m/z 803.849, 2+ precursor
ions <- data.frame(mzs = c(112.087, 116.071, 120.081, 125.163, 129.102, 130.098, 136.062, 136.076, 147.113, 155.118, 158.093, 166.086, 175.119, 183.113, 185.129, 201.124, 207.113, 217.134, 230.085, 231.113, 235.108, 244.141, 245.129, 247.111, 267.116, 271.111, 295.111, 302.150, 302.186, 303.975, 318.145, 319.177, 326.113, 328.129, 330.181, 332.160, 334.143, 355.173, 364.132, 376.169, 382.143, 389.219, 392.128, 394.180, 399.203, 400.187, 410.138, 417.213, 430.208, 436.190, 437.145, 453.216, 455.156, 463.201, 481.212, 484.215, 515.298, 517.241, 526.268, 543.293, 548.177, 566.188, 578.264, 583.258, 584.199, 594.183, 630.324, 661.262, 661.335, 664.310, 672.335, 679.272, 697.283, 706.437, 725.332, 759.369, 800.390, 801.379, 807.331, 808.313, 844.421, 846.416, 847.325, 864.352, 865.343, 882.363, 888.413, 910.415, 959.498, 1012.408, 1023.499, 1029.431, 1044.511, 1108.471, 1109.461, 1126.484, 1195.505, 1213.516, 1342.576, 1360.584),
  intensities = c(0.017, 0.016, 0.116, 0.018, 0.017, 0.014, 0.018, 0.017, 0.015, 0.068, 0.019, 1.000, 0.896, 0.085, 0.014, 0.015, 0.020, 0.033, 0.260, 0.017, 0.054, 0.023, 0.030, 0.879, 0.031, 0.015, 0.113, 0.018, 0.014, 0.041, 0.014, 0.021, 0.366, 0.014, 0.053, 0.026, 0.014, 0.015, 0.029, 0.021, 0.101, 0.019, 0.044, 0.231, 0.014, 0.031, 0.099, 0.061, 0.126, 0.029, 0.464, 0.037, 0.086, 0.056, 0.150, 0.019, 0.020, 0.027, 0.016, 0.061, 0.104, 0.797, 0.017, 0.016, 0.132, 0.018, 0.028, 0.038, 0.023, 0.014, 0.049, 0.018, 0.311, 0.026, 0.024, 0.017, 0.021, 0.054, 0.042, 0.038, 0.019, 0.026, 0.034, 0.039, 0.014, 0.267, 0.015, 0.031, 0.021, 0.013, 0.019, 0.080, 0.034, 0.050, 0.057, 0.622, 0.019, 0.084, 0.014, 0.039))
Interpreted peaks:
y1 +R: 175.119
y2 +C(+47.98): 326.113
y3 +E: 455.156
y4 +E: 584.199
y5 +I: 697.283
y7 +GQ: 882.363
y8 +F: 1029.431
y9 +P: 1126.484
y10 +S: 1213.516
y11 +F: 1360.584
b2 +VM(+15.99): 247.111
b3 +F: 394.180
b4 +S: 481.212
b5 +P: 578.264
b6 +F: 725.332
b8 +GQ: 910.415
b9 +I: 1023.499
y1-NH3: 158.093
y3-H2O: 437.145
y4-H2O: 566.188
y5-H2O: 679.272
y6-H2O: 807.331
y6-NH3: 808.313
y7-H2O: 864.352
y7-NH3: 865.343
y8-NH3: 1012.408
y9-H2O: 1108.471
y9-NH3: 1109.461
y10-H2O: 1195.505
y11-H2O: 1342.576
b2-CH4SO: 183.113
b3-CH4SO: 330.181
b3-H2O: 376.169
b4-CH4SO: 417.213
b4-H2O: 463.201
b6-CH4SO: 661.335
b8-CH4SO: 846.416
b9-CH4SO: 959.498
a4: 453.216
int FS-CO: 207.113
int PF-CO: 217.134
int FS: 235.108
int PF: 245.129
int M(+15.99)F-CO: 267.116
int M(+15.99)F: 295.111
int PFG: 302.150
int FSP: 332.160
int M(+15.99)FS-H2O: 364.132
int M(+15.99)FS: 382.143
int PFGQ: 430.208
int PFGQI: 543.293
int PFGQIE: 672.335
immonium R-NH3: 112.087
immonium F: 120.081
Best candidate: VM(+15.99)FSPFGQIEEC(+47.98)R 90%
Chemical formula: C68H103N17O24S2
Calculated mass: 1605.6803 Da
Bonds covered: 10 of 12
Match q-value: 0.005
From protein: CUGBP Elav-like family member 2 (Celf2, Q9Z0H4)
Measured neutral mass: 1605.683 Da
Order not shown by the fragments: V1-M2, G7-Q8

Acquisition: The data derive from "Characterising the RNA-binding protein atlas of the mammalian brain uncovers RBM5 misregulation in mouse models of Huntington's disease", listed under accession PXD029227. The sample was obtained from Mus musculus. Digest: trypsin. How were the ions fragmented? By HCD.